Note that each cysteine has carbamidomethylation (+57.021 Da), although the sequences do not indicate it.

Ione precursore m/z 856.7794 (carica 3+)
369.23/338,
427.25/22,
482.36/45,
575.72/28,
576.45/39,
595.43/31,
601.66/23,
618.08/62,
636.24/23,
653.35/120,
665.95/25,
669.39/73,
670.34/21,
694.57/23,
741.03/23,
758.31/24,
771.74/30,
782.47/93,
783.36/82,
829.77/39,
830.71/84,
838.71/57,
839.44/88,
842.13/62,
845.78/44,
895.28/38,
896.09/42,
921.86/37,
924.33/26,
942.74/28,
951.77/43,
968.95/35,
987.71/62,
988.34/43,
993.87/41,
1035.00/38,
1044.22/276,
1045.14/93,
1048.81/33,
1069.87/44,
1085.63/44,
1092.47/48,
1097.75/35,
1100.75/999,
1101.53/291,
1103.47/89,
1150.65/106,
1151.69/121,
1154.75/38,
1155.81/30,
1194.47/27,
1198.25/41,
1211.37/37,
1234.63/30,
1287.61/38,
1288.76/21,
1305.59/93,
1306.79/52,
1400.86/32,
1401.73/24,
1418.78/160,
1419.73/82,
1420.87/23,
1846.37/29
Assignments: y3 +PPR (369.23), y4 +I (482.36), y5 +I (595.43), y10 (1150.65), b12 (1103.47), b13 +M (1234.63), b14 +A (1305.59), b14^2 (653.35), b15 +L (1418.78), b16^2 +P (758.31), b20^2 (987.71), b21^2 +I (1044.22), b22^2 +I (1100.75), b14-H2O (1287.61), b21-H2O^2 (1035.00), b14-H2O 13C (1288.76), b15 13C (1419.73)
Top candidate: VSLGSSGEGDTIMALPSELEIIPPR, probable
PTMs: none | Molecular formula: C111H186N28O39S | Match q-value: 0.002 | From protein: Putative transcription elongation factor SPT5 homolog 1 (At4g08350, Q9STN3) | Protein positions: 966-990 | Organism: Arabidopsis thaliana | Precursor neutral mass: 2567.316 Da

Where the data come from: The analysed material came from Arabidopsis thaliana. Digestion protease: trypsin. Acquisition was done on LTQ Orbitrap Velos. MS2 resolution: low (0.5 m/z tolerance).